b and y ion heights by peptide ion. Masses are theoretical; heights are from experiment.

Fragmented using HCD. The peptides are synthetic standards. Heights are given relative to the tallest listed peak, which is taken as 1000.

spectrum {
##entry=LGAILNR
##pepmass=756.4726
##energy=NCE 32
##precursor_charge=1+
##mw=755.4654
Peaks
175.119; 1000 <y1>
242.150; 980 <b3>
289.162; 160 <y2>
355.234; 900 <b4>
402.246; 140 <y3>
468.318; 140 <b5>
}

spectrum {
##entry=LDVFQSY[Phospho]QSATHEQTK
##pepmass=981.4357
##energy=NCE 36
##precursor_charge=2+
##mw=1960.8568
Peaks
147.113; 190 <y1>
229.118; 1000 <b2>
248.160; 270 <y2>
328.187; 950 <b3>
376.219; 70 <y3>
475.255; 70 <b4>
505.262; 390 <y4>
642.321; 680 <y5>
680.282; 60 <y11(2+)>
743.368; 660 <y6>
814.405; 310 <y7>
817.846; 90 <y13(2+)>
901.437; 560 <y8>
1029.496; 200 <y9>
1272.526; 260 <y10>
1359.558; 530 <y11>
}

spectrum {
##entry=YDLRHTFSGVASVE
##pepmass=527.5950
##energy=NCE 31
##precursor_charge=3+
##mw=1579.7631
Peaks
148.060; 1000 <y1>
247.129; 144 <y2>
279.098; 22 <b2>
393.698; 22 <b6(2+)>
467.233; 56 <b7(2+)>
510.749; 89 <b8(2+)>
517.251; 22 <y10(2+)>
539.259; 633 <b9(2+)>
548.283; 33 <b4>
588.793; 667 <b10(2+)>
624.312; 567 <b11(2+)>
667.828; 367 <b12(2+)>
685.342; 33 <b5>
717.362; 33 <b13(2+)>
786.389; 22 <b6>
933.458; 33 <b7>
1020.490; 11 <b8>
1077.511; 44 <b9>
1176.580; 22 <b10>
}

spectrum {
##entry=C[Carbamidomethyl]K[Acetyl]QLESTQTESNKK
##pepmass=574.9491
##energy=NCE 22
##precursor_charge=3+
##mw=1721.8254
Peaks
147.113; 50 <y1>
331.143; 310 <b2>
351.168; 50 <b5(2+)>
353.690; 60 <y6(2+)>
417.719; 130 <y7(2+)>
459.202; 60 <b3>
468.243; 120 <y8(2+)>
511.759; 270 <y9(2+)>
559.761; 60 <b9(2+)>
572.286; 120 <b4>
576.281; 200 <y10(2+)>
605.325; 130 <y5>
632.823; 320 <y11(2+)>
696.852; 1000 <y12(2+)>
701.329; 170 <b5>
706.373; 320 <y6>
781.905; 40 <y13(2+)>
834.432; 150 <y7>
}

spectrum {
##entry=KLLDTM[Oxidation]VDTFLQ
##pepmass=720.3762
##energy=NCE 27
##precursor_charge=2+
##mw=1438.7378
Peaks
147.076; 1000 <y1>
242.186; 30 <b2>
260.160; 580 <y2>
355.270; 40 <b3>
407.229; 60 <y3>
409.228; 10 <b7(2+)>
466.742; 20 <b8(2+)>
470.297; 50 <b4>
517.265; 220 <b9(2+)>
571.345; 20 <b5>
590.800; 150 <b10(2+)>
647.342; 90 <b11(2+)>
718.380; 60 <b6>
817.449; 90 <b7>
932.476; 90 <b8>
1033.523; 280 <b9>
1180.592; 640 <b10>
1293.676; 330 <b11>
}